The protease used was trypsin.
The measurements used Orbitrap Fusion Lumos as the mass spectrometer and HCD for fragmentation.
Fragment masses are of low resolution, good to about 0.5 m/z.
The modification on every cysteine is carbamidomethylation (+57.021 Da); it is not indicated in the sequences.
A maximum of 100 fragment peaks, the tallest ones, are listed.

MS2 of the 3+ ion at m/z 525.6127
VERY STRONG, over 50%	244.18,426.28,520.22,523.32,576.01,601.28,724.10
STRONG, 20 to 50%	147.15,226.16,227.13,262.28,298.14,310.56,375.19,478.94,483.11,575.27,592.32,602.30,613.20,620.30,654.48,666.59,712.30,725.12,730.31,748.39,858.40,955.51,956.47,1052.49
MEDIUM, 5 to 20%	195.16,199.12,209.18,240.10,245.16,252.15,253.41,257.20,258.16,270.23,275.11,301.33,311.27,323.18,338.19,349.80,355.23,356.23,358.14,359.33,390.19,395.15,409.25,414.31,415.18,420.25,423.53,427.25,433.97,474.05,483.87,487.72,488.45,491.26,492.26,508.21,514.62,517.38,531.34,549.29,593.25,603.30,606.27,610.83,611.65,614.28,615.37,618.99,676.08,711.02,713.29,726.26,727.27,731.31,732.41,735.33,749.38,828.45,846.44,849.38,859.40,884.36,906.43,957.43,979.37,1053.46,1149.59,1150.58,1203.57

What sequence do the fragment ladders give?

Precursor at m/z 525.6127 and 3+, hence neutral mass 1573.816 Da.

y series, C-terminal end first, starting from the mass of water plus a proton (19.018):
y1 147.15: +128.13 = K/Q
y2 244.18: +97.03 = P
y3 375.19: +131.01 = M
y5 601.28: +226.09 = a gap, perhaps E + P, or L/I + L/I
y6 730.31: +129.03 = E
y7 858.40: +128.09 = K/Q
y8 955.51: +97.11 = P
y9 1052.49: +96.98 = P
y10 1149.59: +97.10 = P
From the final y ion to the full peptide (MH+): 425.23 = a gap that this step does not resolve

Starting from a proton (1.007), the b series reads from the N-terminus:
b2 226.16: +225.15 = a gap, perhaps K/Q + P
b3 355.23: +129.07 = E
b4 426.28: +71.05 = A
b5 523.32: +97.04 = P
b6 620.30: +96.98 = P

Together the steps give <gap 225.15>EAPPP(K/Q)E<gap 226.09>MP(K/Q), with each open stretch written as its mass.

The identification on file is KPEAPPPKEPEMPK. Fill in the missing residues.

Gap 225.15 -> KP (225.148)
Gap 226.09 -> PE (226.095)
The whole peptide comes to 1573.817 Da, against 1573.816 measured.

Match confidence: 99%
Marked peaks:
ion	m/z
y1	147.15
y2	244.18
y3	375.19
y5	601.28
y5++	301.33
y6	730.31
y7	858.40
y8	955.51
y9	1052.49
y10	1149.59
y10++	575.27
y11++	610.83
y13++	724.10
b2	226.16
b3	355.23
b4	426.28
b5	523.32
b5++	262.28
b6	620.30
b8++	423.53
b9++	487.72
y6-H2O	712.30
b2-NH3	209.18
b3-NH3	338.19
b4-NH3	409.25
b12++ or y12-H2O++	666.59
b4 isotope	427.25
y5 isotope	602.30
y7 isotope	859.40
y8 isotope	956.47
y9 isotope	1053.46
y10 isotope	1150.58